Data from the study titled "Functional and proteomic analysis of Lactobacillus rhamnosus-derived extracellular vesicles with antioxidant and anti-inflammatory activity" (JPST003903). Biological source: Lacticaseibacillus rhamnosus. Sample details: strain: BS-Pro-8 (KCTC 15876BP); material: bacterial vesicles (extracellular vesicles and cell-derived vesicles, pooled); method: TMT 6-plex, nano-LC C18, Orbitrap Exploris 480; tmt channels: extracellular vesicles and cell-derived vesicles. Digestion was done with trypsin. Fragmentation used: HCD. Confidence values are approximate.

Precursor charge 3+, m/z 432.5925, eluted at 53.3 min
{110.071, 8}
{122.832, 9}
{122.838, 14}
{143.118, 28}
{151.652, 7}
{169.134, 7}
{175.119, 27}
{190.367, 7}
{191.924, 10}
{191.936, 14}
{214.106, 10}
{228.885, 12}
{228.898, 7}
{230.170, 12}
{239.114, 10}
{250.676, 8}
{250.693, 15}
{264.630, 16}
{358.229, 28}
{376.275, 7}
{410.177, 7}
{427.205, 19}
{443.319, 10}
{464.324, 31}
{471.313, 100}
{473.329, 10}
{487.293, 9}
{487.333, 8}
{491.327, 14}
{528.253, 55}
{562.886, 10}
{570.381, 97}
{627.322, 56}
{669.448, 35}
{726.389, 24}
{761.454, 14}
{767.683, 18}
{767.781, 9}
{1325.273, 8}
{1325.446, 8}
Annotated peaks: 110.071 Imm-H; 175.119 y1; 214.106 y3^2; 230.170 intact tag; 239.114 internal-TH; 264.630 y4^2; 358.229 b2; 410.177 y3-NH3; 427.205 y3; 443.319 a3; 471.313 b3; 528.253 y4; 570.381 b4; 627.322 y5; 669.448 b5; 726.389 y6
Ranking:
  [TMT6plex]-GALVVVTHDR, 99%
Mods: a TMT 6/10/11-plex tag on the N-terminus | Formula: C54[13C]4H99N16[15N]O16 | Mass error: -0.3 ppm | Matched intensity: 64% | Backbone bonds with an ion: 7 of 9